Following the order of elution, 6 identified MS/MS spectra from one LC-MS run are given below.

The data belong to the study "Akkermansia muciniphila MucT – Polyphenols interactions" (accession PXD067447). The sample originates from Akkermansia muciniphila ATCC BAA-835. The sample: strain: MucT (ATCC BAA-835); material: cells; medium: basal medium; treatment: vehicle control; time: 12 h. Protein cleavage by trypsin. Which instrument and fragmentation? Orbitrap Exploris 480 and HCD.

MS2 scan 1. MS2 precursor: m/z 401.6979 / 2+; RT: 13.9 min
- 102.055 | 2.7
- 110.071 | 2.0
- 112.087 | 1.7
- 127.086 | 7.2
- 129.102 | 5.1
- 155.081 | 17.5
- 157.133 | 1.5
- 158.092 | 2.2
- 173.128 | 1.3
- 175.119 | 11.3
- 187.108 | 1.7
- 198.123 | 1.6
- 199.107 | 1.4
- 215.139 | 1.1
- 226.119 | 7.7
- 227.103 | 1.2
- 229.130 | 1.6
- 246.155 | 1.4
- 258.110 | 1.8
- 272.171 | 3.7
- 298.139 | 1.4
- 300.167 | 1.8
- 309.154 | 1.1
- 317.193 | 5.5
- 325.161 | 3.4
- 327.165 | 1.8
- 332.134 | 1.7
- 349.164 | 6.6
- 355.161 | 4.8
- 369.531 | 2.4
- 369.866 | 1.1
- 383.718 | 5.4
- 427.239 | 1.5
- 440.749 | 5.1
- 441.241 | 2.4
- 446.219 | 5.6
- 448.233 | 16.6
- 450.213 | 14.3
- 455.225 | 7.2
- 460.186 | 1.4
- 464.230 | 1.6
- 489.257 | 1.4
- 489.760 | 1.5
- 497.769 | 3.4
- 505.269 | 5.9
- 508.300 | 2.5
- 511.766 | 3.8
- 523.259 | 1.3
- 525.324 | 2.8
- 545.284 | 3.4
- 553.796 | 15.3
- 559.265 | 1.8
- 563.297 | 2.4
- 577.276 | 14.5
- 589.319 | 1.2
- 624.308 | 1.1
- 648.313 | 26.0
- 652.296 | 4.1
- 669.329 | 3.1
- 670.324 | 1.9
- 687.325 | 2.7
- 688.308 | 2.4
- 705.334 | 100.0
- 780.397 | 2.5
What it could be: {"[Gln->pyro-Glu]-QQVM[Oxidation]AAR": "very likely"}
Mods: cyclisation to pyroglutamate on the N-terminus and oxidation on M4
Species: Akkermansia muciniphila
Assignments:
- 102.055 | 2.7 "unknown"
- 110.071 | 2.0 "unknown"
- 112.087 | 1.7 "immonium R-NH3"
- 127.086 | 7.2 "unknown"
- 129.102 | 5.1 "unknown"
- 155.081 | 17.5 "unknown"
- 157.133 | 1.5 "unknown"
- 158.092 | 2.2 "y1-NH3"
- 173.128 | 1.3 "unknown"
- 175.119 | 11.3 "y1"
- 187.108 | 1.7 "unknown"
- 198.123 | 1.6 "unknown"
- 199.107 | 1.4 "unknown"
- 215.139 | 1.1 "unknown"
- 226.119 | 7.7 "unknown"
- 227.103 | 1.2 "unknown"
- 229.130 | 1.6 "y2-NH3"
- 246.155 | 1.4 "y2"
- 258.110 | 1.8 "unknown"
- 272.171 | 3.7 "unknown"
- 298.139 | 1.4 "unknown"
- 300.167 | 1.8 "y3-NH3"
- 309.154 | 1.1 "unknown"
- 317.193 | 5.5 "y3"
- 325.161 | 3.4 "unknown"
- 327.165 | 1.8 "unknown"
- 332.134 | 1.7 "unknown"
- 349.164 | 6.6 "unknown"
- 355.161 | 4.8 "unknown"
- 369.531 | 2.4 "unknown"
- 369.866 | 1.1 "unknown"
- 383.718 | 5.4 "unknown"
- 427.239 | 1.5 "unknown"
- 440.749 | 5.1 "unknown"
- 441.241 | 2.4 "unknown"
- 446.219 | 5.6 "y4-H2O"
- 448.233 | 16.6 "unknown"
- 450.213 | 14.3 "unknown"
- 455.225 | 7.2 "unknown"
- 460.186 | 1.4 "unknown"
- 464.230 | 1.6 "y4"
- 489.257 | 1.4 "unknown"
- 489.760 | 1.5 "unknown"
- 497.769 | 3.4 "unknown"
- 505.269 | 5.9 "unknown"
- 508.300 | 2.5 "unknown"
- 511.766 | 3.8 "unknown"
- 523.259 | 1.3 "unknown"
- 525.324 | 2.8 "unknown"
- 545.284 | 3.4 "unknown"
- 553.796 | 15.3 "unknown"
- 559.265 | 1.8 "unknown"
- 563.297 | 2.4 "y5"
- 577.276 | 14.5 "unknown"
- 589.319 | 1.2 "unknown"
- 624.308 | 1.1 "unknown"
- 648.313 | 26.0 "unknown"
- 652.296 | 4.1 "unknown"
- 669.329 | 3.1 "unknown"
- 670.324 | 1.9 "unknown"
- 687.325 | 2.7 "unknown"
- 688.308 | 2.4 "unknown"
- 705.334 | 100.0 "unknown"
- 780.397 | 2.5 "unknown"

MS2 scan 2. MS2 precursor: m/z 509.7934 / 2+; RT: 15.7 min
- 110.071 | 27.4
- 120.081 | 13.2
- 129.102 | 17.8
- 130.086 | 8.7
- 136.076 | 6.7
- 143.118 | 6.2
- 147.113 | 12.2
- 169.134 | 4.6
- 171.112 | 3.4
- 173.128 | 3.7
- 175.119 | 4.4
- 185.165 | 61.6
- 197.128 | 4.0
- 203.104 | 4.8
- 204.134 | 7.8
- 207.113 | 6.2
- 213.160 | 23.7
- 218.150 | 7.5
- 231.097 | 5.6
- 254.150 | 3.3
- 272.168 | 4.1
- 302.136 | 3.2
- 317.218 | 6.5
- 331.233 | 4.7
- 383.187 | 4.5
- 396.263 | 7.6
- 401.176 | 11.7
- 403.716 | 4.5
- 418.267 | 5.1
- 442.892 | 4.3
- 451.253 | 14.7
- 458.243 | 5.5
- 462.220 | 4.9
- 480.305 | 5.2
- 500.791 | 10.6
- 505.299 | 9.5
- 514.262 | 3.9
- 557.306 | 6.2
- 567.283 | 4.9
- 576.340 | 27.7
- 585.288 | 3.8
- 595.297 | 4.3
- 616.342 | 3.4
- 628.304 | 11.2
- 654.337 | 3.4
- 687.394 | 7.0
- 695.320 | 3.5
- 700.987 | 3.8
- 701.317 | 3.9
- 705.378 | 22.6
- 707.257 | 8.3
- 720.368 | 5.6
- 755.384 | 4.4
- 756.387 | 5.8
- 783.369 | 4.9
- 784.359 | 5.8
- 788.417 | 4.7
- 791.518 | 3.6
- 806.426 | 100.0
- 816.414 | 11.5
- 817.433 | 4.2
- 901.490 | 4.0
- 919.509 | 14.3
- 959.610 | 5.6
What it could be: {"VLTEASTLGK": "near certain"}
Mods: none
Species: Akkermansia muciniphila
Assignments:
- 110.071 | 27.4 "unknown"
- 120.081 | 13.2 "unknown"
- 129.102 | 17.8 "y1-H2O"
- 130.086 | 8.7 "y1-NH3"
- 136.076 | 6.7 "unknown"
- 143.118 | 6.2 "int LG-CO"
- 147.113 | 12.2 "y1"
- 169.134 | 4.6 "unknown"
- 171.112 | 3.4 "int LG"
- 173.128 | 3.7 "unknown"
- 175.119 | 4.4 "unknown"
- 185.165 | 61.6 "a2"
- 197.128 | 4.0 "unknown"
- 203.104 | 4.8 "int TE-CO"
- 204.134 | 7.8 "y2"
- 207.113 | 6.2 "unknown"
- 213.160 | 23.7 "b2"
- 218.150 | 7.5 "unknown"
- 231.097 | 5.6 "int TE"
- 254.150 | 3.3 "unknown"
- 272.168 | 4.1 "unknown"
- 302.136 | 3.2 "int TEA"
- 317.218 | 6.5 "y3"
- 331.233 | 4.7 "unknown"
- 383.187 | 4.5 "unknown"
- 396.263 | 7.6 "unknown"
- 401.176 | 11.7 "unknown"
- 403.716 | 4.5 "y8²⁺"
- 418.267 | 5.1 "y4"
- 442.892 | 4.3 "unknown"
- 451.253 | 14.7 "y9-H2O²⁺"
- 458.243 | 5.5 "unknown"
- 462.220 | 4.9 "unknown"
- 480.305 | 5.2 "unknown"
- 500.791 | 10.6 "parent-H2O²⁺"
- 505.299 | 9.5 "y5"
- 514.262 | 3.9 "unknown"
- 557.306 | 6.2 "unknown"
- 567.283 | 4.9 "unknown"
- 576.340 | 27.7 "y6"
- 585.288 | 3.8 "unknown"
- 595.297 | 4.3 "unknown"
- 616.342 | 3.4 "unknown"
- 628.304 | 11.2 "unknown"
- 654.337 | 3.4 "unknown"
- 687.394 | 7.0 "unknown"
- 695.320 | 3.5 "unknown"
- 700.987 | 3.8 "unknown"
- 701.317 | 3.9 "unknown"
- 705.378 | 22.6 "y7"
- 707.257 | 8.3 "unknown"
- 720.368 | 5.6 "unknown"
- 755.384 | 4.4 "unknown"
- 756.387 | 5.8 "unknown"
- 783.369 | 4.9 "unknown"
- 784.359 | 5.8 "unknown"
- 788.417 | 4.7 "y8-H2O"
- 791.518 | 3.6 "unknown"
- 806.426 | 100.0 "y8"
- 816.414 | 11.5 "unknown"
- 817.433 | 4.2 "unknown"
- 901.490 | 4.0 "unknown"
- 919.509 | 14.3 "y9"
- 959.610 | 5.6 "unknown"
Probable second peptide in the scan: REDLNHTGAHKLNHCMGEGLLAK/5 at m/z 509.66, with 218.150 -> y2; 331.233 -> y3; 401.176 -> b3; 514.262 -> b4; 628.304 -> b5

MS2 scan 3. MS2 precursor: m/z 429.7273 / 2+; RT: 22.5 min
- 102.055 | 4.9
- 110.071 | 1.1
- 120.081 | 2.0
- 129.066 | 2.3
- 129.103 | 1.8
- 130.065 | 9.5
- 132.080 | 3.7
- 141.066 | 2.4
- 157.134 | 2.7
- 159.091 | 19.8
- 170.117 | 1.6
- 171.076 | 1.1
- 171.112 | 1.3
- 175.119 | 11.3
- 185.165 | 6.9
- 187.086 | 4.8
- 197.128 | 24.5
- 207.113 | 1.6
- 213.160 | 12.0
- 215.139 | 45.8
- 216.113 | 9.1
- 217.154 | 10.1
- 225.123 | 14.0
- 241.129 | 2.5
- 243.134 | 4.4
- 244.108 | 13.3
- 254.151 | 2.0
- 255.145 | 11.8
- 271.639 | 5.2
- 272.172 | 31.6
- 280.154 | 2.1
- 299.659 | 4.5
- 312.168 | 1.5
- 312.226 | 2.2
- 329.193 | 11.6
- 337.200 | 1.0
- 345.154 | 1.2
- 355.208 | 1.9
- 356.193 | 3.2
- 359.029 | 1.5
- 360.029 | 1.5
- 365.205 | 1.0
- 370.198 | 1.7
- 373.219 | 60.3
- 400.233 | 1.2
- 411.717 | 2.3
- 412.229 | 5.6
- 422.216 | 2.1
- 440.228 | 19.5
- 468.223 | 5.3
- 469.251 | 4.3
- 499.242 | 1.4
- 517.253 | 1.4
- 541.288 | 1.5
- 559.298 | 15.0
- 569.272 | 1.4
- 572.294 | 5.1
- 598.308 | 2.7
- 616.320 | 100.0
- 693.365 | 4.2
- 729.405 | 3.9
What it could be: {"ELGWTPR": "near certain"}
Mods: none
Species: Akkermansia muciniphila
Assignments:
- 102.055 | 4.9 "a1"
- 110.071 | 1.1 "unknown"
- 120.081 | 2.0 "unknown"
- 129.066 | 2.3 "unknown"
- 129.103 | 1.8 "unknown"
- 130.065 | 9.5 "unknown"
- 132.080 | 3.7 "unknown"
- 141.066 | 2.4 "unknown"
- 157.134 | 2.7 "unknown"
- 159.091 | 19.8 "immonium W"
- 170.117 | 1.6 "unknown"
- 171.076 | 1.1 "unknown"
- 171.112 | 1.3 "int LG"
- 175.119 | 11.3 "y1"
- 185.165 | 6.9 "unknown"
- 187.086 | 4.8 "unknown"
- 197.128 | 24.5 "unknown"
- 207.113 | 1.6 "unknown"
- 213.160 | 12.0 "unknown"
- 215.139 | 45.8 "a2"
- 216.113 | 9.1 "int GW-CO"
- 217.154 | 10.1 "unknown"
- 225.123 | 14.0 "b2-H2O"
- 241.129 | 2.5 "unknown"
- 243.134 | 4.4 "b2"
- 244.108 | 13.3 "int GW"
- 254.151 | 2.0 "unknown"
- 255.145 | 11.8 "y2-NH3"
- 271.639 | 5.2 "y4-NH3²⁺"
- 272.172 | 31.6 "y2"
- 280.154 | 2.1 "y4²⁺"
- 299.659 | 4.5 "y5-H2O²⁺"
- 312.168 | 1.5 "unknown"
- 312.226 | 2.2 "unknown"
- 329.193 | 11.6 "unknown"
- 337.200 | 1.0 "unknown"
- 345.154 | 1.2 "int GWT"
- 355.208 | 1.9 "y3-H2O"
- 356.193 | 3.2 "y3-NH3"
- 359.029 | 1.5 "unknown"
- 360.029 | 1.5 "unknown"
- 365.205 | 1.0 "y6²⁺"
- 370.198 | 1.7 "unknown"
- 373.219 | 60.3 "y3"
- 400.233 | 1.2 "unknown"
- 411.717 | 2.3 "unknown"
- 412.229 | 5.6 "unknown"
- 422.216 | 2.1 "unknown"
- 440.228 | 19.5 "unknown"
- 468.223 | 5.3 "b4-H2O"
- 469.251 | 4.3 "unknown"
- 499.242 | 1.4 "unknown"
- 517.253 | 1.4 "unknown"
- 541.288 | 1.5 "y4-H2O"
- 559.298 | 15.0 "y4"
- 569.272 | 1.4 "b5-H2O"
- 572.294 | 5.1 "unknown"
- 598.308 | 2.7 "y5-H2O"
- 616.320 | 100.0 "y5"
- 693.365 | 4.2 "unknown"
- 729.405 | 3.9 "y6"

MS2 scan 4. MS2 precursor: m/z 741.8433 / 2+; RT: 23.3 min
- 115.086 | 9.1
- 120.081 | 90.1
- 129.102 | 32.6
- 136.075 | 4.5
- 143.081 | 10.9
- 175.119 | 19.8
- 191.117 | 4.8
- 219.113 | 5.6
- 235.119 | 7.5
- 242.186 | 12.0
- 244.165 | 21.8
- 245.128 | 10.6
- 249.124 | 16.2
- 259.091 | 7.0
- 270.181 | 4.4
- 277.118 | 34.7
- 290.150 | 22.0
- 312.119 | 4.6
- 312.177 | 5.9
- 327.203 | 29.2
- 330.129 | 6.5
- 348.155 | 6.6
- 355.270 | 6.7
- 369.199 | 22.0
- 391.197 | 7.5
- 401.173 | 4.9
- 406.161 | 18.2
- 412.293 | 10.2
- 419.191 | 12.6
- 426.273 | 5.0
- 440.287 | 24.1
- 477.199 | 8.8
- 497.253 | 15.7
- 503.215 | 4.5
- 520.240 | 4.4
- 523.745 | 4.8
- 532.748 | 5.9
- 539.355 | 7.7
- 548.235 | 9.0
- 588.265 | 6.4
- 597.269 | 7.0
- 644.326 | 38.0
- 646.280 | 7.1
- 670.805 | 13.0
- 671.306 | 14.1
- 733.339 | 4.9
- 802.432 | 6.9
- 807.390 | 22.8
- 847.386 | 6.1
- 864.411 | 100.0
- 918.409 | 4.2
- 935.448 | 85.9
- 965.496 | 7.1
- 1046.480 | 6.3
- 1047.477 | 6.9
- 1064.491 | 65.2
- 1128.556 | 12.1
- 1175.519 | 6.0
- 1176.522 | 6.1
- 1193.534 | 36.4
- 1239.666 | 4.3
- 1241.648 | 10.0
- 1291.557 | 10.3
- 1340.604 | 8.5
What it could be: {"AAFEEAGYFQGHR": "near certain"}
Mods: none
Species: Akkermansia muciniphila
Assignments:
- 115.086 | 9.1 "a2"
- 120.081 | 90.1 "immonium F"
- 129.102 | 32.6 "unknown"
- 136.075 | 4.5 "immonium Y"
- 143.081 | 10.9 "b2"
- 175.119 | 19.8 "y1"
- 191.117 | 4.8 "int AF-CO"
- 219.113 | 5.6 "int AF"
- 235.119 | 7.5 "unknown"
- 242.186 | 12.0 "unknown"
- 244.165 | 21.8 "unknown"
- 245.128 | 10.6 "unknown"
- 249.124 | 16.2 "int FE-CO"
- 259.091 | 7.0 "int EE"
- 270.181 | 4.4 "unknown"
- 277.118 | 34.7 "int FE"
- 290.150 | 22.0 "b3"
- 312.119 | 4.6 "int EEA-H2O"
- 312.177 | 5.9 "y2"
- 327.203 | 29.2 "unknown"
- 330.129 | 6.5 "int EEA"
- 348.155 | 6.6 "int AFE"
- 355.270 | 6.7 "unknown"
- 369.199 | 22.0 "y3"
- 391.197 | 7.5 "a4"
- 401.173 | 4.9 "unknown"
- 406.161 | 18.2 "int FEE"
- 412.293 | 10.2 "unknown"
- 419.191 | 12.6 "b4"
- 426.273 | 5.0 "unknown"
- 440.287 | 24.1 "unknown"
- 477.199 | 8.8 "int AFEE"
- 497.253 | 15.7 "y4"
- 503.215 | 4.5 "unknown"
- 520.240 | 4.4 "a5"
- 523.745 | 4.8 "y9-H2O²⁺"
- 532.748 | 5.9 "y9²⁺"
- 539.355 | 7.7 "unknown"
- 548.235 | 9.0 "b5"
- 588.265 | 6.4 "y10-H2O²⁺"
- 597.269 | 7.0 "y10²⁺"
- 644.326 | 38.0 "y5"
- 646.280 | 7.1 "unknown"
- 670.805 | 13.0 "y11²⁺"
- 671.306 | 14.1 "y11²⁺+i"
- 733.339 | 4.9 "unknown"
- 802.432 | 6.9 "unknown"
- 807.390 | 22.8 "y6"
- 847.386 | 6.1 "y7-NH3"
- 864.411 | 100.0 "y7"
- 918.409 | 4.2 "unknown"
- 935.448 | 85.9 "y8"
- 965.496 | 7.1 "unknown"
- 1046.480 | 6.3 "y9-H2O"
- 1047.477 | 6.9 "y9-H2O+i"
- 1064.491 | 65.2 "y9"
- 1128.556 | 12.1 "unknown"
- 1175.519 | 6.0 "y10-H2O"
- 1176.522 | 6.1 "y10-H2O+i"
- 1193.534 | 36.4 "y10"
- 1239.666 | 4.3 "unknown"
- 1241.648 | 10.0 "unknown"
- 1291.557 | 10.3 "unknown"
- 1340.604 | 8.5 "y11"
Probable second peptide in the scan: LKIYYATTAVDPK/2 at m/z 741.92, with 242.186 -> b2; 244.165 -> y2; 355.270 -> b3; 802.432 -> y8; 965.496 -> y9; 1128.556 -> y10; 1239.666 -> b11; 1241.648 -> y11

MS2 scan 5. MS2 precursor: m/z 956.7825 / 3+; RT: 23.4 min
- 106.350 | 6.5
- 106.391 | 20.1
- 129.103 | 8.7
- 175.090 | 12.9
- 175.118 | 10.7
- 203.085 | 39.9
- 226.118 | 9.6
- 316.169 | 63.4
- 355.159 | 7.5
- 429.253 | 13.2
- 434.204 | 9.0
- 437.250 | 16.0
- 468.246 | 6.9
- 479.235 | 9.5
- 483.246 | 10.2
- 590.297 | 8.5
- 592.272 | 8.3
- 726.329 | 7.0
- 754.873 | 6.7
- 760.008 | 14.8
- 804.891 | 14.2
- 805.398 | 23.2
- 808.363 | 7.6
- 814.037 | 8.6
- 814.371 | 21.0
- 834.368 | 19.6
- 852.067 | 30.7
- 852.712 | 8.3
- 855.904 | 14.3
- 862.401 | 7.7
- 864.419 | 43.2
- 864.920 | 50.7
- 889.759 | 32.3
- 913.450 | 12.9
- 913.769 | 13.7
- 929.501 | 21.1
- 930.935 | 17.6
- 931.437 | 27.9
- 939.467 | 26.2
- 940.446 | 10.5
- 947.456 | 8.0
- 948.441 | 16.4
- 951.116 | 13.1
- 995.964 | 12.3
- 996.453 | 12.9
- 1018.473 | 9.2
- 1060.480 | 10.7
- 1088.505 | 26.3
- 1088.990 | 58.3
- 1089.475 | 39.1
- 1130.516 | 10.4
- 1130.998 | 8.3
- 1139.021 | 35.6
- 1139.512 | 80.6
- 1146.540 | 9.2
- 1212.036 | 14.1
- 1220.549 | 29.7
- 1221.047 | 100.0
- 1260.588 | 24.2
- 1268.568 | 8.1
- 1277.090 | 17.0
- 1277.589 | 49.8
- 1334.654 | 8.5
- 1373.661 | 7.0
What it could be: {"MAILYTGEEHDTPKMADEQRDYVR": "very likely"}
Mods: none
Species: Akkermansia muciniphila
Assignments:
- 106.350 | 6.5 "unknown"
- 106.391 | 20.1 "unknown"
- 129.103 | 8.7 "unknown"
- 175.090 | 12.9 "a2"
- 175.118 | 10.7 "y1"
- 203.085 | 39.9 "b2"
- 226.118 | 9.6 "unknown"
- 316.169 | 63.4 "b3"
- 355.159 | 7.5 "unknown"
- 429.253 | 13.2 "b4"
- 434.204 | 9.0 "unknown"
- 437.250 | 16.0 "y3"
- 468.246 | 6.9 "unknown"
- 479.235 | 9.5 "unknown"
- 483.246 | 10.2 "y7²⁺"
- 590.297 | 8.5 "unknown"
- 592.272 | 8.3 "unknown"
- 726.329 | 7.0 "unknown"
- 754.873 | 6.7 "unknown"
- 760.008 | 14.8 "unknown"
- 804.891 | 14.2 "y13²⁺"
- 805.398 | 23.2 "y13²⁺+i"
- 808.363 | 7.6 "unknown"
- 814.037 | 8.6 "unknown"
- 814.371 | 21.0 "unknown"
- 834.368 | 19.6 "unknown"
- 852.067 | 30.7 "unknown"
- 852.712 | 8.3 "unknown"
- 855.904 | 14.3 "unknown"
- 862.401 | 7.7 "y14²⁺"
- 864.419 | 43.2 "unknown"
- 864.920 | 50.7 "unknown"
- 889.759 | 32.3 "unknown"
- 913.450 | 12.9 "unknown"
- 913.769 | 13.7 "unknown"
- 929.501 | 21.1 "unknown"
- 930.935 | 17.6 "y15²⁺"
- 931.437 | 27.9 "y15²⁺+i"
- 939.467 | 26.2 "unknown"
- 940.446 | 10.5 "unknown"
- 947.456 | 8.0 "y7-H2O"
- 948.441 | 16.4 "y7-NH3"
- 951.116 | 13.1 "parent-NH3³⁺"
- 995.964 | 12.3 "unknown"
- 996.453 | 12.9 "unknown"
- 1018.473 | 9.2 "unknown"
- 1060.480 | 10.7 "unknown"
- 1088.505 | 26.3 "y18²⁺"
- 1088.990 | 58.3 "unknown"
- 1089.475 | 39.1 "unknown"
- 1130.516 | 10.4 "y19-NH3²⁺"
- 1130.998 | 8.3 "unknown"
- 1139.021 | 35.6 "y19²⁺"
- 1139.512 | 80.6 "unknown"
- 1146.540 | 9.2 "unknown"
- 1212.036 | 14.1 "y20-NH3²⁺"
- 1220.549 | 29.7 "y20²⁺"
- 1221.047 | 100.0 "unknown"
- 1260.588 | 24.2 "unknown"
- 1268.568 | 8.1 "y21-NH3²⁺"
- 1277.090 | 17.0 "y21²⁺"
- 1277.589 | 49.8 "y21²⁺+i"
- 1334.654 | 8.5 "unknown"
- 1373.661 | 7.0 "unknown"

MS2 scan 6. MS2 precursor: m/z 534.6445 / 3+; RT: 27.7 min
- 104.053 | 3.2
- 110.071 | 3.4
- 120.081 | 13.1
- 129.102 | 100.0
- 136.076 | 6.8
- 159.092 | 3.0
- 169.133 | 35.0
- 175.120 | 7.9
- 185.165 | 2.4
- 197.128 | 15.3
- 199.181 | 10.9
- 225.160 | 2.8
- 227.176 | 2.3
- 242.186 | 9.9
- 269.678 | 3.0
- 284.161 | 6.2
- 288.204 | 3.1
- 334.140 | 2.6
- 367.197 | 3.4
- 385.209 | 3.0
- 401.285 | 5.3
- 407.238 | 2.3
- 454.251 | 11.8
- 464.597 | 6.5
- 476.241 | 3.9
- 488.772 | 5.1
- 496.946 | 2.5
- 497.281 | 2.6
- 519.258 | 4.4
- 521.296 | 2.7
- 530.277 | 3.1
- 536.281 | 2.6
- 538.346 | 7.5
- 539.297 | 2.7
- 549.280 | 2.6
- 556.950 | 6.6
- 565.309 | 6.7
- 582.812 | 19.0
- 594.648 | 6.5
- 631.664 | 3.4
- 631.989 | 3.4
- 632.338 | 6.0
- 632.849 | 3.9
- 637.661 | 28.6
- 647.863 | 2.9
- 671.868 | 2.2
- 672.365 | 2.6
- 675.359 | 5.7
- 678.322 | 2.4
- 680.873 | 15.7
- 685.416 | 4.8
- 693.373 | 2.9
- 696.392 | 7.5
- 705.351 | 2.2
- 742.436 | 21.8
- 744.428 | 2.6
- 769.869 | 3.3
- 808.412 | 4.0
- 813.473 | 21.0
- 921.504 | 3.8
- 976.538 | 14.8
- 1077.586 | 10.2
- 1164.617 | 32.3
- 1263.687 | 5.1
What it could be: {"LKPVSTYAGFHLLR": "near certain"}
Mods: none
Species: Akkermansia muciniphila
Assignments:
- 104.053 | 3.2 "unknown"
- 110.071 | 3.4 "immonium H"
- 120.081 | 13.1 "immonium F"
- 129.102 | 100.0 "unknown"
- 136.076 | 6.8 "immonium Y"
- 159.092 | 3.0 "unknown"
- 169.133 | 35.0 "int PV-CO"
- 175.120 | 7.9 "y1"
- 185.165 | 2.4 "unknown"
- 197.128 | 15.3 "int PV"
- 199.181 | 10.9 "int LL-CO"
- 225.160 | 2.8 "b2-NH3"
- 227.176 | 2.3 "int LL"
- 242.186 | 9.9 "b2"
- 269.678 | 3.0 "y4²⁺"
- 284.161 | 6.2 "int PVS"
- 288.204 | 3.1 "y2"
- 334.140 | 2.6 "unknown"
- 367.197 | 3.4 "unknown"
- 385.209 | 3.0 "int PVST"
- 401.285 | 5.3 "y3"
- 407.238 | 2.3 "y7²⁺"
- 454.251 | 11.8 "y12³⁺"
- 464.597 | 6.5 "unknown"
- 476.241 | 3.9 "unknown"
- 488.772 | 5.1 "y8²⁺"
- 496.946 | 2.5 "y13³⁺"
- 497.281 | 2.6 "y13³⁺+i"
- 519.258 | 4.4 "unknown"
- 521.296 | 2.7 "unknown"
- 530.277 | 3.1 "unknown"
- 536.281 | 2.6 "unknown"
- 538.346 | 7.5 "y4"
- 539.297 | 2.7 "y9²⁺"
- 549.280 | 2.6 "unknown"
- 556.950 | 6.6 "unknown"
- 565.309 | 6.7 "unknown"
- 582.812 | 19.0 "y10²⁺"
- 594.648 | 6.5 "unknown"
- 631.664 | 3.4 "unknown"
- 631.989 | 3.4 "unknown"
- 632.338 | 6.0 "unknown"
- 632.849 | 3.9 "unknown"
- 637.661 | 28.6 "unknown"
- 647.863 | 2.9 "unknown"
- 671.868 | 2.2 "y12-H2O²⁺"
- 672.365 | 2.6 "y12-NH3²⁺"
- 675.359 | 5.7 "unknown"
- 678.322 | 2.4 "unknown"
- 680.873 | 15.7 "y12²⁺"
- 685.416 | 4.8 "y5"
- 693.373 | 2.9 "unknown"
- 696.392 | 7.5 "unknown"
- 705.351 | 2.2 "unknown"
- 742.436 | 21.8 "y6"
- 744.428 | 2.6 "unknown"
- 769.869 | 3.3 "unknown"
- 808.412 | 4.0 "unknown"
- 813.473 | 21.0 "y7"
- 921.504 | 3.8 "unknown"
- 976.538 | 14.8 "y8"
- 1077.586 | 10.2 "y9"
- 1164.617 | 32.3 "y10"
- 1263.687 | 5.1 "y11"